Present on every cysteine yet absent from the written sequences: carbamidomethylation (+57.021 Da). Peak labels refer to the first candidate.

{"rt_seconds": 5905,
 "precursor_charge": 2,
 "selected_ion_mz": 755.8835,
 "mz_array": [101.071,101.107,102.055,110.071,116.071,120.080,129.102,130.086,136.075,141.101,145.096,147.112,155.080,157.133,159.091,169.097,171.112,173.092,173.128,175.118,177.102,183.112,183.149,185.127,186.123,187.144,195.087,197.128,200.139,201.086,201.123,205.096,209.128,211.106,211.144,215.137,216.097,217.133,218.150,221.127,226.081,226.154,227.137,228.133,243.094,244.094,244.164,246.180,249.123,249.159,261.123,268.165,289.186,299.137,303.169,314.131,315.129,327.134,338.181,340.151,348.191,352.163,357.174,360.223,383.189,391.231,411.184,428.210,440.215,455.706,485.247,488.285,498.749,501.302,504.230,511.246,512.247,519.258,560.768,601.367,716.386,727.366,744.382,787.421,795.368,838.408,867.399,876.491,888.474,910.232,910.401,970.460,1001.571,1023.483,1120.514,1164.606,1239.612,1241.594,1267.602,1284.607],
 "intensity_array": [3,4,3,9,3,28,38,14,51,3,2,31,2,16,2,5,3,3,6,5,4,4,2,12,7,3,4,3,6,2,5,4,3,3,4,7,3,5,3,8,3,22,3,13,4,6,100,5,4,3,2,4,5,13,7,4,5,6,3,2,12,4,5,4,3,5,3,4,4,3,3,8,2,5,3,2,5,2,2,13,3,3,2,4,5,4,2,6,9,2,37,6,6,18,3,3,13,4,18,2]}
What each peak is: y1 +K = 147.112; y2 +P = 244.164; y3 +F = 391.231; y4 +P = 488.285; y5 +L = 601.367; y6 +D = 716.386; b2 +TF = 249.123; b4 +NR = 519.258; b6 +FE = 795.368; b7 +D = 910.401; b7++ = 455.706; b8 +L = 1023.483; b8++ = 512.247; b9++ +P = 560.768; b10 +F = 1267.602; y1-H2O = 129.102; y1-NH3 = 130.086; y2-H2O = 226.154; y2-NH3 = 227.137; a2 = 221.127; a10 = 1239.612; imm(K) = 101.107; imm(E) = 102.055; imm(F) = 120.080
Assignment: TFNRFEDLPFPK (very high, 99%)
Modifications: none | Chemical formula: C72H103N17O19 | Calculated monoisotopic mass: 1509.7616 Da | Matched intensity: 50% | Stretches of unproven order: T1-F2, N3-R4, F5-E6
Likely co-fragmented peptide: AIYYLTAENLAAAK (2+, m/z 756.41): b2 = 185.127; y2 = 218.150; y3 = 289.186; b3 = 348.191; y4 = 360.223; y8 = 787.421; y9 = 888.474

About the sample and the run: Proteins were proteolysed with trypsin. Mass spectrometer: Q Exactive. Fragmentation method: HCD.